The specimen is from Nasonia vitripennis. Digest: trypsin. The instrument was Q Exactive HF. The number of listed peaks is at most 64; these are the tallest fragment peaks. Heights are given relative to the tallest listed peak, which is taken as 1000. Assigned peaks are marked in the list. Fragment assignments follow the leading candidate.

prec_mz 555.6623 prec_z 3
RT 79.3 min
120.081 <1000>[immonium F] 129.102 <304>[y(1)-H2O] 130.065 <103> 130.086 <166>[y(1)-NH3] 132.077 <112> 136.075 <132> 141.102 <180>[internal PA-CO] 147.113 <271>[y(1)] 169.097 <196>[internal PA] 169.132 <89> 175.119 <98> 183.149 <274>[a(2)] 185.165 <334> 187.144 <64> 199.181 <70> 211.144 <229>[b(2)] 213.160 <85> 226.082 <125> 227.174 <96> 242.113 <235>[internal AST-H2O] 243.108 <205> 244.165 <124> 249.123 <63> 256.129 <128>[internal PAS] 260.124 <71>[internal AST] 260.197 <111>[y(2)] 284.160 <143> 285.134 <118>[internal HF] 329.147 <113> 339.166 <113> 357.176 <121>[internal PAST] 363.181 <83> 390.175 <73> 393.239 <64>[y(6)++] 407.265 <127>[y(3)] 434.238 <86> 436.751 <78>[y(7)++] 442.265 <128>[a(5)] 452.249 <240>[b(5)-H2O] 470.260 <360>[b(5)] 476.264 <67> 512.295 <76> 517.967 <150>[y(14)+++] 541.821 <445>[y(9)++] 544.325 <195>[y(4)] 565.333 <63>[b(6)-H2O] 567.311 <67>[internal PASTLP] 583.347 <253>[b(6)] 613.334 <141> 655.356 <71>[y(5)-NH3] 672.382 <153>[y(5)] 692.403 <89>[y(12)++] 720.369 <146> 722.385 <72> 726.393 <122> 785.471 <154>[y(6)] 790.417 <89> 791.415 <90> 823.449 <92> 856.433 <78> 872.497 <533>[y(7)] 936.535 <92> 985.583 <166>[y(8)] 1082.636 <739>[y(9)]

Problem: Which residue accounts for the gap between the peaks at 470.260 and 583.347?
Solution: They sit 113.087 apart, and that matches leucine or isoleucine (L/I) (residue mass 113.084).

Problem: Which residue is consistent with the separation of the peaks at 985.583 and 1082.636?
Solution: Observed 97.053, residue mass 97.053, matched to proline (P).

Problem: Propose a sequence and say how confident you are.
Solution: {"LPASTLPLSLQHFLK": 0.99}